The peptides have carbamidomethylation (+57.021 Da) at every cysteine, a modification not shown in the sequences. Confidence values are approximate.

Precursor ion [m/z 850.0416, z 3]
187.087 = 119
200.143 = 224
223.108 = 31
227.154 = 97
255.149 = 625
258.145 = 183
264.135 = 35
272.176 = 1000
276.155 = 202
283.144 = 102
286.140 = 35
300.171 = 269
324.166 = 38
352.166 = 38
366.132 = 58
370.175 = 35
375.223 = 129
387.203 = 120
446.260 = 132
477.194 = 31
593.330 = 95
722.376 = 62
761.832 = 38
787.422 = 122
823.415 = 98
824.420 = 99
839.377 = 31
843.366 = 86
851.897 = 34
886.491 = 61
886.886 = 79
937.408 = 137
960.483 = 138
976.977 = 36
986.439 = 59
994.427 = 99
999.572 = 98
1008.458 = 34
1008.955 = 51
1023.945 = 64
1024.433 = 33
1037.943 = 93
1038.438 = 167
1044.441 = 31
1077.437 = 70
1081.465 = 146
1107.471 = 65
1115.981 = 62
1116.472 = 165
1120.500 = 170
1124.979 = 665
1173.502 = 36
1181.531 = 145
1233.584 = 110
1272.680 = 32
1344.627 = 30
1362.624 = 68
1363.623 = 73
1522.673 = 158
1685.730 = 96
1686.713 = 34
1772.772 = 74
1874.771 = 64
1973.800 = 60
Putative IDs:
- WLSSSNTSYCELCHTEFAVEK (confidence 99%)
PTMs: only the fixed ones
Chemical formula: C110H162N28O38S2
Theoretical neutral mass: 2547.1046 Da
Source protein: E3 ubiquitin-protein ligase MARCHF2 (MARCHF2, Q9P0N8)
Protein positions: 97-117
Stretches of unproven order: E20-K21
Fragment assignments:
187.087 = 119 = unknown
200.143 = 224 = unknown
223.108 = 31 = unknown
227.154 = 97 = unknown
255.149 = 625 = unknown
258.145 = 183 = y(2)-H2O+
264.135 = 35 = unknown
272.176 = 1000 = a(2)+
276.155 = 202 = y(2)+
283.144 = 102 = unknown
286.140 = 35 = unknown
300.171 = 269 = b(2)+
324.166 = 38 = unknown
352.166 = 38 = unknown
366.132 = 58 = unknown
370.175 = 35 = unknown
375.223 = 129 = y(3)+
387.203 = 120 = b(3)+
446.260 = 132 = y(4)+
477.194 = 31 = unknown
593.330 = 95 = y(5)+
722.376 = 62 = y(6)+
761.832 = 38 = y(12)++
787.422 = 122 = unknown
823.415 = 98 = y(7)+
824.420 = 99 = y(7)+ iso1
839.377 = 31 = unknown
843.366 = 86 = y(13)++
851.897 = 34 = unknown
886.491 = 61 = unknown
886.886 = 79 = y(14)++
937.408 = 137 = y(15)++
960.483 = 138 = y(8)+
976.977 = 36 = unknown
986.439 = 59 = unknown
994.427 = 99 = y(16)++
999.572 = 98 = unknown
1008.458 = 34 = unknown
1008.955 = 51 = unknown
1023.945 = 64 = unknown
1024.433 = 33 = unknown
1037.943 = 93 = y(17)++
1038.438 = 167 = y(17)++ iso1
1044.441 = 31 = unknown
1077.437 = 70 = unknown
1081.465 = 146 = y(18)++
1107.471 = 65 = unknown
1115.981 = 62 = y(19)-H2O++
1116.472 = 165 = y(19)-NH3++
1120.500 = 170 = y(9)+
1124.979 = 665 = y(19)++
1173.502 = 36 = unknown
1181.531 = 145 = y(20)++
1233.584 = 110 = y(10)+
1272.680 = 32 = unknown
1344.627 = 30 = y(11)-H2O+
1362.624 = 68 = y(11)+
1363.623 = 73 = y(11)+ iso1
1522.673 = 158 = y(12)+
1685.730 = 96 = y(13)+
1686.713 = 34 = unknown
1772.772 = 74 = y(14)+
1874.771 = 64 = unknown
1973.800 = 60 = unknown

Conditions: organism=Homo sapiens. The sample: material: peripheral blood mononuclear cell nuclear extract; treatment: none (nuclear proteome); extract: nuclear extract, FASP digest; method: label-free, SAX fractionation; fraction: SAX pH 4. Enzyme: trypsin. Fragmentation = HCD.